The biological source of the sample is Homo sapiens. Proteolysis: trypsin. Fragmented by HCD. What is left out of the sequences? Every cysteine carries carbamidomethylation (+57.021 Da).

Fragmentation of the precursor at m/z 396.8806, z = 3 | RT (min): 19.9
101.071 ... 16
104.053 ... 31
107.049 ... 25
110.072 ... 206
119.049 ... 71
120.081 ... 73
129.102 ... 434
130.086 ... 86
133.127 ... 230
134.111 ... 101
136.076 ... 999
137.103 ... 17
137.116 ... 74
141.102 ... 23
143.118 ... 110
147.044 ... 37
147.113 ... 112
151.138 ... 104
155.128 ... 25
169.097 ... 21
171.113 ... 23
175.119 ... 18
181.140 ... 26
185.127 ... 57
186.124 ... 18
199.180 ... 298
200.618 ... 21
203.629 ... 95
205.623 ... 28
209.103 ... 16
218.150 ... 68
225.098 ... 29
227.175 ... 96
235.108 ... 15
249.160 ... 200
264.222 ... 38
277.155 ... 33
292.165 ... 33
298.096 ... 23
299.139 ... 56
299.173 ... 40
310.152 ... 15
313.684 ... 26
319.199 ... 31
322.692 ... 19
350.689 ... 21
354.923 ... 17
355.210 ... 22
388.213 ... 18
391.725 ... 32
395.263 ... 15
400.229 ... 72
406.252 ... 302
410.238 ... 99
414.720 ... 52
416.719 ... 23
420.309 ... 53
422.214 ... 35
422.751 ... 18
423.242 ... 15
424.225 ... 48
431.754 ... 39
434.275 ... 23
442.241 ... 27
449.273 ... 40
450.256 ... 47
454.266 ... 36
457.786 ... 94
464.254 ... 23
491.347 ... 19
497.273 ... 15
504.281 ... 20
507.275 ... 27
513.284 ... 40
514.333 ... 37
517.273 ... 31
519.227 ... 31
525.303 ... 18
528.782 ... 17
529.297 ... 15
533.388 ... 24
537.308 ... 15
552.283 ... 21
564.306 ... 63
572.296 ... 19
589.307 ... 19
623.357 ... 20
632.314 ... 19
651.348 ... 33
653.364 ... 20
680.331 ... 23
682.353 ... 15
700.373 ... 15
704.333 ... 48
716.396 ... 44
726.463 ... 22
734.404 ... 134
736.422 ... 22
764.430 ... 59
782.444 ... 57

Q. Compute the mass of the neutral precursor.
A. 1187.620 Da, found by subtracting 1.00728 from the m/z and multiplying the difference by 3.

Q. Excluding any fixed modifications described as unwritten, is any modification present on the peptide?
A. No reportable modification.

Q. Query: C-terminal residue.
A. Residue: lysine (K).

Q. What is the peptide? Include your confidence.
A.
- YYKGLGTSTAK (confident)

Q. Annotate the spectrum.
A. 147.113 y(1); 218.150 y(2); 319.199 y(3); 507.275 y(5); 564.306 y(6); 734.404 y(8); 431.754 y(9)++; 513.284 y(10)++; 682.353 b(6); 129.102 y(1)-H2O; 130.086 y(1)-NH3; 388.213 y(4)-H2O; 716.396 y(8)-H2O; 422.751 y(9)-H2O++; 423.242 y(9)-NH3++; 504.281 y(10)-H2O++; 299.139 a(2); 136.076 immonium Y

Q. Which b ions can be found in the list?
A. b6.

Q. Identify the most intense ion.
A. The identity of the m/z 136.076 peak is immonium Y: the immonium ion of tyrosine.